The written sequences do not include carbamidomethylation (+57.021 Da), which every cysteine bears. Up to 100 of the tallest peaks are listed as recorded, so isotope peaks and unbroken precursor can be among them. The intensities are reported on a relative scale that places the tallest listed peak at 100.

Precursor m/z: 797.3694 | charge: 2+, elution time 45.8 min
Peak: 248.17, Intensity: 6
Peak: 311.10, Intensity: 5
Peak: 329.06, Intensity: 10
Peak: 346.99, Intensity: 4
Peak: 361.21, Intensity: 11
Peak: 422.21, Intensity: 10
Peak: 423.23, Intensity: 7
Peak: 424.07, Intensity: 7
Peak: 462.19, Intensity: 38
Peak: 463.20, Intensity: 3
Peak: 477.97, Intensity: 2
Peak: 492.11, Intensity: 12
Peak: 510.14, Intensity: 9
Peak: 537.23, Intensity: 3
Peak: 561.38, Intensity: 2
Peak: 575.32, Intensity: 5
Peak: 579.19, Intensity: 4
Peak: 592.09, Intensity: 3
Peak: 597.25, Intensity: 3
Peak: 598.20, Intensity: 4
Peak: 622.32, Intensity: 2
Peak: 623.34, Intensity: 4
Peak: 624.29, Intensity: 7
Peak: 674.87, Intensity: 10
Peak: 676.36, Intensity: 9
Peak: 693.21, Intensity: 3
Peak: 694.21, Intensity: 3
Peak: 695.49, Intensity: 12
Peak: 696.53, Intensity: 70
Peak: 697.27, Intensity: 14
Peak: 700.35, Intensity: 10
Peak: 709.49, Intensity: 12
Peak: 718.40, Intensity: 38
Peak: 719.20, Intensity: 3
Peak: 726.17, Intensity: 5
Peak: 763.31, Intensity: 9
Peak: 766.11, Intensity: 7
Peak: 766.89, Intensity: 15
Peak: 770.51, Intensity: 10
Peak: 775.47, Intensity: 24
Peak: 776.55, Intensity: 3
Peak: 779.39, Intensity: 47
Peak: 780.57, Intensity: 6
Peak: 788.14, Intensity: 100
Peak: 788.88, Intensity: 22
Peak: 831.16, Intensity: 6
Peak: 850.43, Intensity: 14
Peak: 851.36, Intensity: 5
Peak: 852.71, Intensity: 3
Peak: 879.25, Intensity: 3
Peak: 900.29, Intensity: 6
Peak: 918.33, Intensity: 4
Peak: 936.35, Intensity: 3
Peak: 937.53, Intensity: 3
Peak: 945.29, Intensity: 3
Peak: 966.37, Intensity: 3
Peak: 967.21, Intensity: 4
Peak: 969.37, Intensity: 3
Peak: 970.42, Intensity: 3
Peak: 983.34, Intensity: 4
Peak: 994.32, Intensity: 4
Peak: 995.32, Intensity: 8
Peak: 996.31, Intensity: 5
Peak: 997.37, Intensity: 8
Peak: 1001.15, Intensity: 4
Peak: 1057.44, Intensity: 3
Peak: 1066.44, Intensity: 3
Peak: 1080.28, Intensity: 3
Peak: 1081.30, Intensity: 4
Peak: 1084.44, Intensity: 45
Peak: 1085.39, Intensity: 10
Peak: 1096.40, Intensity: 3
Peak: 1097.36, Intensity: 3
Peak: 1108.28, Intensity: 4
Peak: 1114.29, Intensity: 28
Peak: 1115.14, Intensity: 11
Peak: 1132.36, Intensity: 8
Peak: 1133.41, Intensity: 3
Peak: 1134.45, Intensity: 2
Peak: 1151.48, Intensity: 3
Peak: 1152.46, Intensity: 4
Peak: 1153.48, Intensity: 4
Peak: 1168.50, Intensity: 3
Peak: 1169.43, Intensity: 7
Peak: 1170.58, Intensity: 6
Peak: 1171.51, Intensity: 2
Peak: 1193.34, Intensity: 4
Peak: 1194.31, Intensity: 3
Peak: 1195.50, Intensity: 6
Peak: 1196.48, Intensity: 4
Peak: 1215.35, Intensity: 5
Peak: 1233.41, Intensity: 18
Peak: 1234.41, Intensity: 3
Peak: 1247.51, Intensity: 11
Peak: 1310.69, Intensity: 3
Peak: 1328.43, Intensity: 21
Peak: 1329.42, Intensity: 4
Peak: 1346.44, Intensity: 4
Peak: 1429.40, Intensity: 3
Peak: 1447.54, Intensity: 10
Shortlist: {"[Carbamyl]-DSTYSM[Oxidation]SSTLTLTK": "80%", "something unlisted": "20%"}
Ions assigned:
precursor-H2O^2	788.14
y10	1084.44
y13^2	718.40
y4	462.19
b10-H2O	1114.29
b12-H2O	1328.43
b11	1233.41
y8	850.43
y13-H2O^2	709.49
b4-H2O	492.11
y11	1247.51
y3	361.21
b10-H2O M+1	1115.14
y12^2	674.87
b13	1447.54
y10 M+1	1085.39
b3-H2O	329.06
y7	763.31
b4	510.14
y6	676.36
y9	997.37
b10	1132.36
y2	248.17
b8-H2O	900.29
b7	831.16
y8 M+1	851.36
b6-H2O	726.17
y5	575.32
b11-H2O	1215.35
b8	918.33
b12	1346.44
b12-H2O M+1	1329.42
b5-H2O	579.19
b3	346.99
y10-H2O	1066.44
b5	597.25
b10 M+1	1133.41
y4 M+1	463.20
b11 M+1	1234.41

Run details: Protein digestion was performed with trypsin. These are CID spectra acquired on Orbitrap Fusion. Fragment tolerance: 0.5 m/z.